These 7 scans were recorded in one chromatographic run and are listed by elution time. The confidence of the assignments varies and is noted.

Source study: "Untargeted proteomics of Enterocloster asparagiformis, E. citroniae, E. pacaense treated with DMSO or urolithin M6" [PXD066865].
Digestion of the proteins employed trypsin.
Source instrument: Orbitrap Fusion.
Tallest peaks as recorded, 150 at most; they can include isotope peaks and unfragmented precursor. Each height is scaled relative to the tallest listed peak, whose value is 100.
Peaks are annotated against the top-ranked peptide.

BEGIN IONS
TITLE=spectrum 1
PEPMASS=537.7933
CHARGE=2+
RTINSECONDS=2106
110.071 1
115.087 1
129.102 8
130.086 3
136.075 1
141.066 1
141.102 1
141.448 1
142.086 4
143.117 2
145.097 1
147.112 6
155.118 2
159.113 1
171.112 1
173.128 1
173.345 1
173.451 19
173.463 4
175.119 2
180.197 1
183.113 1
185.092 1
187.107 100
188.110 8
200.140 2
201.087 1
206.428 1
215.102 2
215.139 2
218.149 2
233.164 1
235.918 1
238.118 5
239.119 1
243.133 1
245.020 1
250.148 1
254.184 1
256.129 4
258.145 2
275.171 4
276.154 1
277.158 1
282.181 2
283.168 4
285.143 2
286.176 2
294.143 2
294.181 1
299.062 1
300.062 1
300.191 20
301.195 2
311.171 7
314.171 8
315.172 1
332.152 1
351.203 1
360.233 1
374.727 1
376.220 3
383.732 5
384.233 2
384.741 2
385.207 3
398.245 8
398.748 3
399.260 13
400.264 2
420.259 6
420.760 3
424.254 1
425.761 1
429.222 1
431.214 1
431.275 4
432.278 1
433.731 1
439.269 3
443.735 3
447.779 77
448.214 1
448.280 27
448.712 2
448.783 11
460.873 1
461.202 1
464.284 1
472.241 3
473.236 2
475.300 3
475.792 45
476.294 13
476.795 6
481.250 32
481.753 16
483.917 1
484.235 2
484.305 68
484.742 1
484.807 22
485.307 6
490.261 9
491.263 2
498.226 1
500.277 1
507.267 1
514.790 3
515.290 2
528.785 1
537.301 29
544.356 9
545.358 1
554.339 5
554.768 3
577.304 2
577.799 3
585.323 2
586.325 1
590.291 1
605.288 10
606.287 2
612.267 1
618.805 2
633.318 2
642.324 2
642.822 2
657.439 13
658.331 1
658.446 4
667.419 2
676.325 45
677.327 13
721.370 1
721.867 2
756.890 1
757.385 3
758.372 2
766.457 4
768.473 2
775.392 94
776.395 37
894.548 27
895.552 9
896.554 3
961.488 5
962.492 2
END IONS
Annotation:
- 775.392: y8
- 676.325: y7
- 776.395: y8+i
- 481.250: y9^2
- 300.191: b2
- 481.753: y9^2+i
- 677.327: y7+i
- 399.260: b3
- 605.288: y6
- 490.261: y5
- 129.102: y1-H2O
- 147.112: y1
- 961.488: y9
- 283.168: b2-NH3
- 275.171: y3
- 376.220: y4
- 130.086: y1-NH3
- 757.385: y8-H2O
- 472.241: y9-H2O^2
- 962.492: y9+i
- 606.287: y6+i
- 585.323: b5
- 200.140: y2-H2O
- 758.372: y8-NH3
- 400.264: b3+i
- 282.181: b2-H2O
- 301.195: b2+i
- 473.236: y5-NH3
- 218.149: y2
- 491.263: y5+i
- 294.143: y6-H2O^2
- 258.145: y3-NH3
- 429.222: b8^2
- 528.785: precursor-H2O^2
- 586.325: b5+i
Best hit: LK(cm)VADNTGAK
P(correct): 75%
Alternatives: none of these - 25%
Neutral mass: 1073.572 Da

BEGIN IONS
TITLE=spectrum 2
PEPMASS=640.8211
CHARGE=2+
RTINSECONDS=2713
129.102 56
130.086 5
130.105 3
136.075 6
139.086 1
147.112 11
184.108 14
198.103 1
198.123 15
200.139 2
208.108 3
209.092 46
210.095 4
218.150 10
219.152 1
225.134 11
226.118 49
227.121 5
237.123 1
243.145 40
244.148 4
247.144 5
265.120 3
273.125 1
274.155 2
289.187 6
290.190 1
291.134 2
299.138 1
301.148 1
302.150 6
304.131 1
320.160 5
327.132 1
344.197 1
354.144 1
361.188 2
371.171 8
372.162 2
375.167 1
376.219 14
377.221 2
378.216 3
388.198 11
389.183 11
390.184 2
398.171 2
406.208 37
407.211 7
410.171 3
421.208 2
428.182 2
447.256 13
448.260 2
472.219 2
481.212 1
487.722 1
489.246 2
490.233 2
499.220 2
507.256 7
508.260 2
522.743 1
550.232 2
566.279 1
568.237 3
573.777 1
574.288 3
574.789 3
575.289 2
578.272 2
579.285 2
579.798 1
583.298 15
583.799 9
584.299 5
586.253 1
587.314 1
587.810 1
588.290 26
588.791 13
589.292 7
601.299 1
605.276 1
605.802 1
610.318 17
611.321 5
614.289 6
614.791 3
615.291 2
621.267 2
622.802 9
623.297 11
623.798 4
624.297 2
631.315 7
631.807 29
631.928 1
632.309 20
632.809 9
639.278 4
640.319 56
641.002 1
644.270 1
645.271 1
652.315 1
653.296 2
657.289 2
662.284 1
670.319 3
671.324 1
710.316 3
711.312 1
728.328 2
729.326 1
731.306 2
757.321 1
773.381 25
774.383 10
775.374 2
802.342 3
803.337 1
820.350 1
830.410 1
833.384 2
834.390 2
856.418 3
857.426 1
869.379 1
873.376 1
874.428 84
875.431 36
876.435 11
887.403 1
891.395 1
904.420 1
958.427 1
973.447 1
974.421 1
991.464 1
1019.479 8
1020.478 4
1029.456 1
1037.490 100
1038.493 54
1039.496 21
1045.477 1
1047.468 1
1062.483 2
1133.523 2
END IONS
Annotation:
- 1037.490: y9
- 874.428: y8
- 129.102: y1-H2O
- 640.319: precursor^2
- 1038.493: y9+i
- 226.118: b2-NH3
- 243.145: b2
- 406.208: b3
- 875.431: y8+i
- 631.807: precursor-NH3^2
- 773.381: y7
- 1039.496: y9+2i
- 632.309: precursor-NH3^2+i
- 610.318: y6
- 583.298: y10^2
- 376.219: y4
- 447.256: y5
- 389.183: b3-NH3
- 876.435: y8+2i
- 147.112: y1
- 388.198: b3-H2O
- 225.134: b2-H2O
- 218.150: y2
- 774.383: y7+i
- 583.799: y10^2+i
- 632.809: precursor-NH3^2+2i
- 1019.479: y9-H2O
- 407.211: b3+i
- 631.315: precursor-H2O^2
- 507.256: b4
- 289.187: y3
- 136.075: immonium Y
- 611.321: y6+i
- 227.121: b2-NH3+i
- 130.086: y1-NH3
- 584.299: y10^2+2i
- 244.148: b2+i
- 1020.478: y9-H2O+i
- 410.171: int(YTY-H2O)
- 856.418: y8-H2O
- 130.105: y1-H2O+i
- 574.789: y10-NH3^2
- 265.120: int(YT)
- 574.288: y10-H2O^2
- 378.216: a3
- 670.319: b5
- 428.182: int(YTY)
- 390.184: b3-NH3+i
- 499.220: int(TYYA)
- 489.246: b4-H2O
- 1062.483: b9
- 833.384: b6
- 377.221: y4+i
- 490.233: b4-NH3
- 1133.523: b10
- 398.171: int(YYA)
- 448.260: y5+i
- 653.296: b5-NH3
- 834.390: b6+i
- 575.289: y10-NH3^2+i
- 200.139: y2-H2O
- 508.260: b4+i
- 973.447: b8-H2O
- 857.426: y8-H2O+i
- 974.421: b8-NH3
- 301.148: int(ASAA)
- 904.420: b7
- 652.315: b5-H2O
- 327.132: int(YY)
- 237.123: int(YT-CO)
- 522.743: b9-H2O^2
- 219.152: y2+i
- 671.324: b5+i
- 290.190: y3+i
- 299.138: int(YY-CO)
Best hit: NKYTYYASAAK selected as M+1
P(correct): 99%
Calculated monoisotopic mass: 1278.6245 Da
Neutral mass: 1279.628 Da (M+1 peak)
Order not shown by the fragments: none

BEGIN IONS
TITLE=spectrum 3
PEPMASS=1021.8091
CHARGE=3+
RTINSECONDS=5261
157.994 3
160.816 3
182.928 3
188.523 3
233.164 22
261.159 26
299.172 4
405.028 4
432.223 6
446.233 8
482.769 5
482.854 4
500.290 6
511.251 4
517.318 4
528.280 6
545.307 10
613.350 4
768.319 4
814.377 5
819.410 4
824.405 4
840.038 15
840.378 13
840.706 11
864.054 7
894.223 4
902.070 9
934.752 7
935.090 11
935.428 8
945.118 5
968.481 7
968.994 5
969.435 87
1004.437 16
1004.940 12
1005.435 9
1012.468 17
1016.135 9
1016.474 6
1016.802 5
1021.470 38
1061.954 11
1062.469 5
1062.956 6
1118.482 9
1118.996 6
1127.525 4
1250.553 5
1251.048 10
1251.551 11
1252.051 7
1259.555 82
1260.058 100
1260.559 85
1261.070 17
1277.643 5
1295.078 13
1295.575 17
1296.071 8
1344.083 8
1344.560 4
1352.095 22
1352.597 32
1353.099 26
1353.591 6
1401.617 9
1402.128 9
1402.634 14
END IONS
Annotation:
- 1260.058: y22^2+i
- 1260.559: y22^2+2i
- 1259.555: y22^2
- 1021.470: precursor^3
- 1352.597: y24^2+i
- 1353.099: y24^2+2i
- 261.159: b2
- 1352.095: y24^2
- 233.164: a2
- 1295.575: y23^2+i
- 1012.468: y9
- 1261.070: y22^2+3i
- 1004.437: y17^2
- 1402.634: y25^2+2i
- 1295.078: y23^2
- 1004.940: y17^2+i
- 1061.954: y18^2
- 1251.551: y22-NH3^2+i
- 935.090: y25^3+i
- 1251.048: y22-NH3^2
- 545.307: b5
- 1402.128: y25^2+i
- 1401.617: y25^2
- 1118.482: y19^2
- 1005.435: y17^2+2i
- 935.428: y25^3+2i
- 1296.071: y23^2+2i
- 1252.051: y22-NH3^2+2i
- 934.752: y25^3
- 968.481: b17^2
- 528.280: b5-NH3
- 1353.591: y24^2+3i
- 432.223: int(FVNA)
- 1250.553: y22-H2O^2
- 299.172: int(NAI)
- 511.251: int(PNAID)
Best hit: LFVNAPNAIDGNYKEKC[+58.0055]DTSSAEFQSR selected as M+1
P(correct): 90%
Protein: Carboxyl transferase domain-containing protein (WMQ36_28285, A0ABV1DGA9)
Species: Enterocloster hominis
Neutral mass: 3062.405 Da (M+1 peak)

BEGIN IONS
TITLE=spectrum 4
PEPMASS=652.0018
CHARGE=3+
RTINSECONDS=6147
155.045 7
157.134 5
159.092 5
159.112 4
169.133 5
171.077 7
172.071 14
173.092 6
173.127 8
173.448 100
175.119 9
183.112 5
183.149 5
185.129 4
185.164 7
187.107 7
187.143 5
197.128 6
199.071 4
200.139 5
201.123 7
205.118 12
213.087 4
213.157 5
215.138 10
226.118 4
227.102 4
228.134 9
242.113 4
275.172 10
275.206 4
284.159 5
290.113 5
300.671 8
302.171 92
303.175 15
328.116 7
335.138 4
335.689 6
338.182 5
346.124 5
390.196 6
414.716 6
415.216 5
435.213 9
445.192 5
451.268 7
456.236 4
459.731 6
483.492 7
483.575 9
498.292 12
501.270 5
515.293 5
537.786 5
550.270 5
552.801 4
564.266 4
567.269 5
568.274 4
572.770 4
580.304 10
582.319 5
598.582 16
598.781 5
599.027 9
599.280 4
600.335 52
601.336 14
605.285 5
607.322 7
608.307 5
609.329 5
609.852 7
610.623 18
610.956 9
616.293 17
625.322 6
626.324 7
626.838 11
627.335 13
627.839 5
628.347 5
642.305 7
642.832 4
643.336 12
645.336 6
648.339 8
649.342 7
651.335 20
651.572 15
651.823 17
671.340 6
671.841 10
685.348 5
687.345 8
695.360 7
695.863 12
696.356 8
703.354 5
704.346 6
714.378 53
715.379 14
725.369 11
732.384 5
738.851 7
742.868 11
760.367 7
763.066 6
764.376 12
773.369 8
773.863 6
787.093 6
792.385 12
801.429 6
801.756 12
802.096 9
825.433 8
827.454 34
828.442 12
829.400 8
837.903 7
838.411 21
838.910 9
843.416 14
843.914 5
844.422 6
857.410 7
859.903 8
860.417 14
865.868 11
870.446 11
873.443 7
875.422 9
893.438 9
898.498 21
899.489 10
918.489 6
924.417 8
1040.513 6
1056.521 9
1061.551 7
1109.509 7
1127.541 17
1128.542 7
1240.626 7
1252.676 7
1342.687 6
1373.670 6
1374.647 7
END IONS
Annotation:
- 714.378: y7
- 600.335: y6
- 827.454: y8
- 898.498: y9
- 1127.541: b11
- 715.379: y7+i
- 601.336: y6+i
- 860.417: b17-NH3^2
- 275.172: y3
- 875.422: b9-H2O
- 893.438: b9
- 648.339: b6
- 300.671: y6^2
- 1128.542: b11+i
- 1061.551: y10
- 201.123: y2-NH3
- 1240.626: b12
- 1109.509: b11-H2O
- 649.342: b6+i
- 390.196: y4
- 173.092: b3^2
- 501.270: b5
- 200.139: y2-H2O
- 564.266: b11^2
- 227.102: b2-NH3
- 226.118: b2-H2O
Best hit: DKTGVFTGSYAINPLN(deam)GAK
P(correct): 98%
Calculated monoisotopic mass: 1952.9844 Da
Protein: Leucine--tRNA ligase (leuS, A0ABV2FTY5)
Species: Enterocloster citroniae
Neutral mass: 1952.984 Da
Order not shown by the fragments: D1-T3, G4-V5, T7-S9, P14-L15, G17-K19

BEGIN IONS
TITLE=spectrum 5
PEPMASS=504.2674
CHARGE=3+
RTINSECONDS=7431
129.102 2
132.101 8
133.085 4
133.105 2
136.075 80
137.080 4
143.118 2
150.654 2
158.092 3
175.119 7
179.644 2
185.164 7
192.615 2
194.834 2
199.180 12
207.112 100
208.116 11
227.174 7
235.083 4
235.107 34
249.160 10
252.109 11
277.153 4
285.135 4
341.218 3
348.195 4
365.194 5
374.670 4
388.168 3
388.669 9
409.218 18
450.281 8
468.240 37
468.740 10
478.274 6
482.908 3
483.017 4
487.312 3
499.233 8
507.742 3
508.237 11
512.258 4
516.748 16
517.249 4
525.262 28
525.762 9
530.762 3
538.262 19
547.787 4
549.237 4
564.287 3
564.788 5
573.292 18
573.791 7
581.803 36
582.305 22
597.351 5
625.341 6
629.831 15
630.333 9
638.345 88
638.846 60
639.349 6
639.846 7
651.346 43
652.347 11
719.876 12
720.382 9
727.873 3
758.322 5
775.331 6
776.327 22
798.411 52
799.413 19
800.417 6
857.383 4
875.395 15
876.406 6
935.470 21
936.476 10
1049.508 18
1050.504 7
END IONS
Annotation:
- 207.112: a2
- 638.345: y10^2
- 136.075: immonium Y
- 638.846: y10^2+i
- 798.411: y6
- 651.346: y5
- 468.240: y7^2
- 581.803: y9^2
- 235.107: b2
- 525.262: y8^2
- 582.305: y9^2+i
- 935.470: y7
- 799.413: y6+i
- 538.262: y4
- 409.218: y3
- 573.292: y9-NH3^2
- 1049.508: y8
- 516.748: y8-NH3^2
- 629.831: y10-NH3^2
- 199.180: int(LL-CO)
- 719.876: y11^2
- 208.116: a2+i
- 252.109: int(NH)
- 652.347: y5+i
- 468.740: y7^2+i
- 936.476: y7+i
- 249.160: int(YL-CO)
- 525.762: y8^2+i
- 630.333: y10-NH3^2+i
- 720.382: y11^2+i
- 1050.504: y8+i
- 175.119: y1
- 573.791: y9-NH3^2+i
- 227.174: int(LL)
- 639.846: y10^2+3i
- 639.349: y10^2+2i
- 800.417: y6+2i
- 478.274: int(LLNH)
- 365.194: int(LNH)
- 348.195: b3
- 137.080: immonium Y+i
- 285.135: int(HF)
- 277.153: int(YL)
- 512.258: int(LNHF)
- 517.249: y8-NH3^2+i
- 341.218: int(LLN)
- 158.092: y1-NH3
Best hit: AYLLNHFLESFR selected as M+1
P(correct): 99%
Calculated monoisotopic mass: 1508.7776 Da
Neutral mass: 1509.780 Da (M+1 peak)
Order not shown by the fragments: S10-F11

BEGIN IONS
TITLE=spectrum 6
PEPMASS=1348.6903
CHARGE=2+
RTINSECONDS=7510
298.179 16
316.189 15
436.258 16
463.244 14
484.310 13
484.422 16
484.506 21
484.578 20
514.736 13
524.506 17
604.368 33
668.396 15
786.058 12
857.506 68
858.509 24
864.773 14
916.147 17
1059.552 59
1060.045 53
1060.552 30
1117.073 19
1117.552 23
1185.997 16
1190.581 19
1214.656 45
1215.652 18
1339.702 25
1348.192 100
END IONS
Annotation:
- 1348.192: precursor^2
- 857.506: y8
- 1059.552: y20^2
- 1060.045: y20^2+i
- 1214.656: y11
- 604.368: y5
- 1060.552: y20^2+2i
- 1339.702: precursor-NH3^2
- 858.509: y8+i
- 1190.581: y22^2
- 1117.073: y21^2
- 1215.652: y11+i
- 298.179: b3-H2O
- 316.189: b3
Best hit: TTLFN(deam)GLTGSNQFVGNWPGVTVEKK selected as M+1
P(correct): 80%
Alternatives: TTLFNGLTGSN(deam)QFVGNWPGVTVEKK selected as M+1 - 5%
Neutral mass: 2695.366 Da (M+1 peak)

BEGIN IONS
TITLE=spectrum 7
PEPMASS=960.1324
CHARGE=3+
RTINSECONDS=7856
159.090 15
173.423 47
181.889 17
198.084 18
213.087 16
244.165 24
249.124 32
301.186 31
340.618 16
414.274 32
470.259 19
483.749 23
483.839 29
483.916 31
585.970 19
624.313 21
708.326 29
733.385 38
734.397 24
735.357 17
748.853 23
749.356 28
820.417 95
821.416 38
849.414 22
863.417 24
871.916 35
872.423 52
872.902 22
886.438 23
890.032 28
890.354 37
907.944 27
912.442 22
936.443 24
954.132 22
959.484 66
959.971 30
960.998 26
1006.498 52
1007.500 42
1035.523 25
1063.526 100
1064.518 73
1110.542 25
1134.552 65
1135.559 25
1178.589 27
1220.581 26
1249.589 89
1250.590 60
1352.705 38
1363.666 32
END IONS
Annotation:
- 1063.526: y10
- 820.417: y8
- 1249.589: y12
- 1134.552: y11
- 1250.590: y12+i
- 1006.498: y9
- 872.423: b15^2+i
- 1007.500: y9+i
- 821.416: y8+i
- 733.385: y7
- 871.916: b15^2
- 249.124: a2
- 414.274: y4
- 301.186: y3
- 708.326: b12^2
- 749.356: b13-NH3^2
- 1135.559: y11+i
- 244.165: y2
- 748.853: b13-H2O^2
- 159.090: immonium W
Best hit: EFSNETEHKVVDVIDAGWSGFDIGPK selected as M+2
P(correct): 90%
Calculated monoisotopic mass: 2875.3665 Da
Protein: Phosphoglycerate kinase (pgk, A0AA41K8E6)
Species: Enterocloster citroniae
Neutral mass: 2877.375 Da (M+2 peak)
Order not shown by the fragments: E1-D12, V13-I14, G20-D22, P25-K26